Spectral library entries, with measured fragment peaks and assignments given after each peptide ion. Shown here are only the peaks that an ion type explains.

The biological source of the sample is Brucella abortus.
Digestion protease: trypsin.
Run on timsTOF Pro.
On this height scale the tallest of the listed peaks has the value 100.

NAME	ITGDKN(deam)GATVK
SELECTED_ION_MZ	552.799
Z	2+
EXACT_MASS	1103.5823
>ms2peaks
'387.19','3' "b4"
'417.23','3' "y8^2"
'436.73','2' "y9-H2O^2"
'487.26','2' "y10-H2O^2"
'496.26','12' "y10^2"
'515.28','3' "b5"
'543.80','5' "prec-H2O^2"
'572.30','2' "y6-H2O"
'590.32','18' "y6"
'687.33','3' "b7"
'700.39','1' "y7-H2O"
'718.42','9' "y7"
'758.37','1' "b8"
'833.44','3' "y8"
'859.41','8' "b9"
'872.45','3' "y9-H2O"
'890.46','21' "y9"
'940.47','2' "b10-H2O"
'958.48','5' "b10"
'973.50','3' "y10-H2O"
'991.51','9' "y10"
'1104.59','100' "prec"
$$$$
Certainty: 0.95